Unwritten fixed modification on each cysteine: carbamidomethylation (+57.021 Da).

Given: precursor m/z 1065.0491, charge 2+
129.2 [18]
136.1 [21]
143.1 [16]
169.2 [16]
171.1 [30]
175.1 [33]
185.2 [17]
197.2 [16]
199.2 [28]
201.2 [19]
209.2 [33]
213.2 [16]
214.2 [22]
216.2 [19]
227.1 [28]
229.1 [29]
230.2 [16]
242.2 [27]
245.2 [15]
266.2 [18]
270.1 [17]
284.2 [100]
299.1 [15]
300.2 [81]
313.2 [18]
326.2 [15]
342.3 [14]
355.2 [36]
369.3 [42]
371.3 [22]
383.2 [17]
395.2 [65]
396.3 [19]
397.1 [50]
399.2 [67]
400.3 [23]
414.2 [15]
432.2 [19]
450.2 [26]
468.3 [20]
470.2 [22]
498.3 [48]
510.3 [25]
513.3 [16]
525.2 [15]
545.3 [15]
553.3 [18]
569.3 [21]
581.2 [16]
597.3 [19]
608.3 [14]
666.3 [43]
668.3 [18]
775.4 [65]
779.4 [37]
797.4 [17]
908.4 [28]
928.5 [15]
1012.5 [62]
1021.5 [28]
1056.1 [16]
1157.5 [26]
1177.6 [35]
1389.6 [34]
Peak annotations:
b3: 284.2
y3: 395.2
b4: 397.1
y6: 666.3
y7: 779.4
y11: 1177.6
y13: 1389.6
y1: 175.1
b2-18: 209.2
b2: 227.1
y9: 1021.5
y8: 908.4
y4: 510.3
Imm-Y: 136.1
y3 iso1: 396.3
b3-18: 266.2
parent-18^2: 1056.1
b5: 525.2
b6-18: 608.3
Hits:
1) (+42.01)-LAGLQTNPDGVLELGVDYGR: good
Molecular formula: C93H149N25O32
Error: +1.7 ppm
Order not shown by the fragments: L1-A2, T6-N7, P8-D9, G10-V11, G15-V16, Y18-G19

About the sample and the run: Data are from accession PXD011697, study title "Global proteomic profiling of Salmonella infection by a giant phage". The sample was prepared from Salmonella phage SPN3US. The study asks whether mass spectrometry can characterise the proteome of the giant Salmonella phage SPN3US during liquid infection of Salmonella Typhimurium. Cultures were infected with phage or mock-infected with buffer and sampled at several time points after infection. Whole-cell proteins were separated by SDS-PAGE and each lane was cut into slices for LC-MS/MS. Experimental condition: material: cells; medium: M9CA medium with glucose. Proteins were digested with trypsin. Instrument for these spectra: Orbitrap Fusion Lumos. The fragment scans are low resolution (about ±0.5 m/z).